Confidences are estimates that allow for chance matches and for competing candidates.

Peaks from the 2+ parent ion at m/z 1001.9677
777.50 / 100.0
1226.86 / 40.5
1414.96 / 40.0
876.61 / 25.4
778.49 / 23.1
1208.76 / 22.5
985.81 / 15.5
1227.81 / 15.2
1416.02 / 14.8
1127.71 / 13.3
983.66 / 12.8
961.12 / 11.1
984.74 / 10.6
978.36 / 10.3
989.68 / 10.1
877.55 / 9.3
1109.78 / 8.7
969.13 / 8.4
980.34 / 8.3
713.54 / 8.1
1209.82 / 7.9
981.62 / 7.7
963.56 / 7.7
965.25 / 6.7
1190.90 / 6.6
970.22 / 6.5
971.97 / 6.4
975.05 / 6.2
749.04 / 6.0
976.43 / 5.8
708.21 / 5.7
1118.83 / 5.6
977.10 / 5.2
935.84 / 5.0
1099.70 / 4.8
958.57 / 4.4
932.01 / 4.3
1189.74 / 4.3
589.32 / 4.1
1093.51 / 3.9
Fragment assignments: 777.50: y6, 876.61: y7 +V, 989.68: y8 +I, 1118.83: y9 +E, 1189.74: y10 +A, 1414.96: y12 +PQ, 708.21: y12++, 589.32: b6, 1127.71: b11, 1226.86: b12 +V, 1109.78: b11-H2O, 1208.76: b12-H2O, 1099.70: a11, 778.49: y6 13C, 877.55: y7 13C, 1227.81: b12 13C, 1416.02: y12 13C
Peptide candidates:
- VDSESAPQAEIVPQM[Oxidation]EEK 0.90
Elemental formula: C83H135N21O34S; Theoretical neutral mass: 2001.9201 Da; Mass error: +0.4 ppm; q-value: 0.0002; Organism: Selaginella moellendorffii; Measured neutral mass: 2001.921 Da; Residues the ladder does not order: V1-A6, P7-Q8, P13-K18

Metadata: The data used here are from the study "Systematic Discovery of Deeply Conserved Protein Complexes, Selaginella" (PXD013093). Species sampled: Selaginella moellendorffii. Proteins were proteolysed with trypsin. What were the spectra measured on? Orbitrap Fusion Lumos. Low-resolution MS/MS; allow 0.5 m/z on fragment masses.